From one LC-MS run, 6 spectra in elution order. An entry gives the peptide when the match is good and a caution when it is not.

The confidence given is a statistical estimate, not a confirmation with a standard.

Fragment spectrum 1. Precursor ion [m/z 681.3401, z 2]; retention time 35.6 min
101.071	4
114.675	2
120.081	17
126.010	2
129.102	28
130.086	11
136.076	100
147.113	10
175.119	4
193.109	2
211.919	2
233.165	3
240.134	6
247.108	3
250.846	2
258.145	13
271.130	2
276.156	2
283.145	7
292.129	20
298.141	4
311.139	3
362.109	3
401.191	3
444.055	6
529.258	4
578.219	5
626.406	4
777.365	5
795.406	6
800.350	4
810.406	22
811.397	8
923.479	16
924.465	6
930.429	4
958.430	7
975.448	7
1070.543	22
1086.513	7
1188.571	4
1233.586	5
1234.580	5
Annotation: 147.11 -> y1 +K; 276.16 -> y2 +E; 810.41 -> y7; 923.48 -> y8 +L; 1070.54 -> y9 +F; 292.13 -> b3 +GAY; 958.43 -> b9; 1086.51 -> b10 +K; 129.10 -> y1-H2O; 130.09 -> y1-NH3; 258.15 -> y2-H2O; 101.07 -> a2; 930.43 -> a9; 283.15 -> internal-YF-CO; 311.14 -> internal-YF; 120.08 -> imm F; 136.08 -> imm Y
Possible sequences:
#1 GAYFLSPAEKEK, carrying a sodium ion in place of a proton (+21.982 Da) at an undetermined site: high, 90%

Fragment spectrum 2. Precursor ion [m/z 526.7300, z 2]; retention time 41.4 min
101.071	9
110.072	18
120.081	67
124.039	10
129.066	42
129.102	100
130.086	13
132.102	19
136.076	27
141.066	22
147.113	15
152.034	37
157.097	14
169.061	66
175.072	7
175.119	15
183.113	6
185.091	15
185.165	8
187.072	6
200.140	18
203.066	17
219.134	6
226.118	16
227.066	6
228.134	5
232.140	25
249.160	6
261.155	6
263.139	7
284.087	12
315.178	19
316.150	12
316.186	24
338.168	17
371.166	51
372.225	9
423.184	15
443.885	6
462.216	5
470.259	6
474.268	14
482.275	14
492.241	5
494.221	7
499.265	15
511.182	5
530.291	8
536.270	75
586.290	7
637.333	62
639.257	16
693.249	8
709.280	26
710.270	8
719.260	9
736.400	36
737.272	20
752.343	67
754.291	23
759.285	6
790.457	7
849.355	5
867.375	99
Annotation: 132.10 -> y1 +L; 219.13 -> y2 +S; 316.19 -> y3 +P; 752.34 -> y7; 867.38 -> y8 +D; 737.27 -> b7; 849.36 -> y8-H2O; 169.06 -> b2-NH3; 284.09 -> b3-NH3; 719.26 -> b7-H2O; 709.28 -> a7; 101.07 -> imm Q
Possible sequences:
#1 GQDSEPTPSL with a sodium ion in place of a proton (+21.982 Da); the site is not settled: high, 90%

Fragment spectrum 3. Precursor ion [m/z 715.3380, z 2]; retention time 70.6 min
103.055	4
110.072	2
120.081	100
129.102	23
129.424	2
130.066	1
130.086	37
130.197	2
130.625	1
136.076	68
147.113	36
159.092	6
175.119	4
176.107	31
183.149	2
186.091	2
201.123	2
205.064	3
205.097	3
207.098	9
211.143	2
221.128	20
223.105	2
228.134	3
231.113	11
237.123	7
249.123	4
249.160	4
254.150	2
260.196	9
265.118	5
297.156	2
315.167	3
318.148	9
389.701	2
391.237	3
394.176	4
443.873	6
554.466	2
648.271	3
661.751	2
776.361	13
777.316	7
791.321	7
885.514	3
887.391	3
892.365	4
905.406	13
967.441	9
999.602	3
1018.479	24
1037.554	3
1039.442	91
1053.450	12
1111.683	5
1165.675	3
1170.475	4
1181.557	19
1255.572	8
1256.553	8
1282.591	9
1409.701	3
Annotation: 147.11 -> y1 +K; 260.20 -> y2 +L; 391.24 -> y3 +M; 776.36 -> y6 +TFD[+21.9819]; 905.41 -> y7 +E; 1018.48 -> y8 +L; 1181.56 -> y9 +Y; 1282.59 -> y10 +T; 249.12 -> b2 +FT; 1039.44 -> b8; 1170.48 -> b9 +M; 129.10 -> y1-H2O; 130.09 -> y1-NH3; 887.39 -> y7-H2O; 231.11 -> b2-H2O; 394.18 -> b3-H2O; 221.13 -> a2; 237.12 -> internal-TY-CO; 265.12 -> internal-TY; 120.08 -> imm F; 136.08 -> imm Y
Possible sequences:
#1 FTYLETFDMLK and a sodium ion in place of a proton (+21.982 Da), position not fixed by the fragments: high, 90%

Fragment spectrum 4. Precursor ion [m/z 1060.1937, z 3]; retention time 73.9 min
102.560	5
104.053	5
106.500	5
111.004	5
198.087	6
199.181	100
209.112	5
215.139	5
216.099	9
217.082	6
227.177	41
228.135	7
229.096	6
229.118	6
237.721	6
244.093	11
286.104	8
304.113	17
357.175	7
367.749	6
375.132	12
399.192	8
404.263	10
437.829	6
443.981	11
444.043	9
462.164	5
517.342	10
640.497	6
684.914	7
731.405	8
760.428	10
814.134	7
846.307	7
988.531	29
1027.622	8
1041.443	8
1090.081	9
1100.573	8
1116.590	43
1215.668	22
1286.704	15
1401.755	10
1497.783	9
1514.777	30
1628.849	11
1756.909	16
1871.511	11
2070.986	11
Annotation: 404.26 -> y3 +TRK; 517.34 -> y4 +I; 760.43 -> y6 +NE; 988.53 -> y8 +EV; 1116.59 -> y9 +Q; 1215.67 -> y10 +V; 1286.70 -> y11 +A; 1401.76 -> y12 +N[+0.9840]; 1628.85 -> y14 +IN; 1756.91 -> y15 +Q; 227.18 -> b2 +II; 1497.78 -> y13-H2O; 199.18 -> a2; 198.09 -> internal-ASG-H2O; 215.14 -> internal-IT; 216.10 -> internal-ASG; 217.08 -> internal-TD; 228.14 -> internal-VQ; 229.12 -> internal-EV; 244.09 -> internal-NE; 286.10 -> internal-TDS-H2O; 304.11 -> internal-TDS; 357.18 -> internal-VQE; 375.13 -> internal-MNE; 462.16 -> internal-SMNE; 104.05 -> imm M
Possible sequences:
#1 IITDSMNEMASGAVQINN[+0.9840]AVQEVNEITRK as its M+2 isotope: low, 40%
#2 IITDSMNEMASGAVQ[+0.9840]INNAVQEVNEITRK as its M+2 isotope: very low, 25%
#3 IITDSMNEMASGAVQIN[+0.9840]NAVQEVNEITRK as its M+2 isotope: very low, 15%
#4 IITDSMN[+0.9840]EMASGAVQINNAVQEVNEITRK as its M+2 isotope: very low, 5%

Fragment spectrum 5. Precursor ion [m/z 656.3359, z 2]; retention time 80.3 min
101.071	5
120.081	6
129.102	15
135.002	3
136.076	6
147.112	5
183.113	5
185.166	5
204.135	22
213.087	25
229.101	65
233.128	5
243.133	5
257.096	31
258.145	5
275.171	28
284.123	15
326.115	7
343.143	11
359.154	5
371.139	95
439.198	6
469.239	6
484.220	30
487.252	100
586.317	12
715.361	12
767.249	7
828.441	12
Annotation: 147.11 -> y1 +K; 204.14 -> y2 +G; 275.17 -> y3 +A; 487.25 -> y5 +PD; 586.32 -> y6 +V; 715.36 -> y7 +E; 828.44 -> y8 +L; 257.10 -> b2 +C[+39.9949]L; 371.14 -> b3 +N; 484.22 -> b4 +L; 129.10 -> y1-H2O; 258.15 -> y3-NH3; 469.24 -> y5-H2O; 229.10 -> a2; 343.14 -> a3; 213.09 -> internal-PD; 243.13 -> internal-LE; 284.12 -> internal-PDA
Possible sequences:
#1 C[+39.9949]LNLLEVPDAGK: moderate, 75%
#2 something unlisted: very low, 25%

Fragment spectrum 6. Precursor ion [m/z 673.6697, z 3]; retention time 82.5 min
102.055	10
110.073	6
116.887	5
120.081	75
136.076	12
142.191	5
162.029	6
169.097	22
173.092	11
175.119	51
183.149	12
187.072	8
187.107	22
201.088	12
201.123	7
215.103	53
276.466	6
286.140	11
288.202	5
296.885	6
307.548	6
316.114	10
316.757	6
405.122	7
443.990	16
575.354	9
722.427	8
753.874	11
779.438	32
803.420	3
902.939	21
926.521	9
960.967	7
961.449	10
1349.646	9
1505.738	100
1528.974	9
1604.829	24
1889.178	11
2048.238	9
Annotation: 175.12 -> y1 +R; 288.20 -> y2 +L; 575.35 -> y5 +STV; 722.43 -> y6 +F; 779.44 -> y7 +G; 926.52 -> y8 +F; 1505.74 -> y13; 1604.83 -> y14 +V; 902.94 -> y16^2+ +AE; 215.10 -> b2 +VD; 286.14 -> b3 +A; 187.11 -> a2; 173.09 -> internal-AE-CO; 187.07 -> internal-DA; 201.09 -> internal-AE; 201.12 -> internal-LS; 316.11 -> internal-DAE; 102.06 -> imm E; 120.08 -> imm F
Possible sequences:
#1 VDAEVPLSEMFGFSTVLR plus a sodium ion in place of a proton (+21.982 Da), site not determined: high, 90%

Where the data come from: Conditions of this sample: material: cell pellet. The peptides result from digestion with trypsin. Data were collected on Q Exactive.